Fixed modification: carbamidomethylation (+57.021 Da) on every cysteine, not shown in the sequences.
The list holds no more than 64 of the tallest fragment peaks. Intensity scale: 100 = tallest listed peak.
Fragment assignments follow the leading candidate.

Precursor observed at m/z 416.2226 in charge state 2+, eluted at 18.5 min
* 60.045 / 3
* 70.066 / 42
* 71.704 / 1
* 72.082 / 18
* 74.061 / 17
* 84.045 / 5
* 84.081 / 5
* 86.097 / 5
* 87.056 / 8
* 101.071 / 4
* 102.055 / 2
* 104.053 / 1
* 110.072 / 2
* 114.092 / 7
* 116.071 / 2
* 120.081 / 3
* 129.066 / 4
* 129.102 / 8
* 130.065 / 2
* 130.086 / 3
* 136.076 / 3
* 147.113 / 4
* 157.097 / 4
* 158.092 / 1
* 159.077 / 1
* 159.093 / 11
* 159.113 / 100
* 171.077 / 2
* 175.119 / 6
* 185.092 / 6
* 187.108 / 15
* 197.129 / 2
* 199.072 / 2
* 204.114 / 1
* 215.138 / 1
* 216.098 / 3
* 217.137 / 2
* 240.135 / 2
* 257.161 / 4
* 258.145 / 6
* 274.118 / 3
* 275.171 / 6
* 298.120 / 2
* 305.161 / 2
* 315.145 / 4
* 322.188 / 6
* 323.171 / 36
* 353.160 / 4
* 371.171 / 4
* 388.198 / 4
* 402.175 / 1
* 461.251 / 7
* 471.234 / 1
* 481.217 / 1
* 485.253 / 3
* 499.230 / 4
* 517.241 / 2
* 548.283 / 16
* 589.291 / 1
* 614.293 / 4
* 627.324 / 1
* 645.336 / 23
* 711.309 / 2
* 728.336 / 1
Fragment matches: 60.045: a1, 70.066: Imm-P, 72.082: Imm-V, 84.045: Imm-Q-NH3, 84.081: Imm-K-NH3, 101.071: Imm-Q, 129.102: y1-H2O, 130.086: y1-NH3, 147.113: y1, 157.097: internal PS-CO, 159.093: Imm-W, 159.113: a2, 185.092: internal PS, 187.108: b2, 197.129: internal VP, 257.161: y2-H2O, 258.145: y2-NH3, 274.118: internal SW, 275.171: y2, 315.145: internal WQ, 323.171: y5++, 353.160: internal PSW-H2O, 371.171: internal PSW, 402.175: internal SWQ, 461.251: y3, 499.230: internal PSWQ, 548.283: y4, 627.324: y5-H2O, 645.336: y5
Candidates, best first:
#1 SVPSWQK | 0.99
Mods: none; Calculated mass: 830.4287 Da; Precursor mass error: +2.4 ppm; Cleavages seen: 5 of 6; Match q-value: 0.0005; Precursor neutral mass: 830.431 Da

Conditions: Cleaved with trypsin. Fragmentation technique: HCD.